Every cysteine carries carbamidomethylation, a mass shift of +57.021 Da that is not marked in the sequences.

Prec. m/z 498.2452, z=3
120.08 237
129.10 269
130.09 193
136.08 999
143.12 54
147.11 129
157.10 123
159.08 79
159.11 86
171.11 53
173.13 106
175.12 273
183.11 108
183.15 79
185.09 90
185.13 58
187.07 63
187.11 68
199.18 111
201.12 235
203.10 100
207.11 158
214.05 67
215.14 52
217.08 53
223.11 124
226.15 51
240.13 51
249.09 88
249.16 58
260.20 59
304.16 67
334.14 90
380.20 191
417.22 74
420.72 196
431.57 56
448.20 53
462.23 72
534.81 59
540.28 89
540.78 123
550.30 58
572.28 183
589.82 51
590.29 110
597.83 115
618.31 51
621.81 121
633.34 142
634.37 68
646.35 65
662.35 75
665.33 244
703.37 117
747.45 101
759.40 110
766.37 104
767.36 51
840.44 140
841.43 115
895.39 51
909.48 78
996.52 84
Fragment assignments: Y immonium (136.08); y1 (175.12); a2 (223.11); int SVM(+15.99) (334.14); y7(2+) (420.72); y10-CH4SO(2+) (540.28); y10(2+) (572.28); y11-CH4SO(2+) (589.82); y5 (590.29); y11(2+) (621.81); y12-CH4SO(2+) (633.34); y12(2+) (665.33); y6 (703.37); y7 (840.44); y9 (996.52)
Rank 1: YSVM(+15.99)GVHIENTAR
Posterior probability: 99%
Modified residues: oxidation on M4 | Chemical formula: C63H101N19O21S | Theoretical neutral mass: 1491.7140 Da | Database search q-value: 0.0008 | Stretches of unproven order: G5-V6, E9-A12

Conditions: Fecal microbes isolated by differential centrifugation; triflic acid protein extraction, reduction, alkylation, trypsin digestion (or FP-probe streptavidin enrichment); C18 desalting; 4 h nano C18 gradient; Orbitrap Fusion DDA, MS1 120K, MS2 30K. Experimental condition: organism: human gut microbiota; material: fecal microbes (stool). Digestion: trypsin. Note that the data were acquired on Orbitrap Fusion with HCD fragmentation.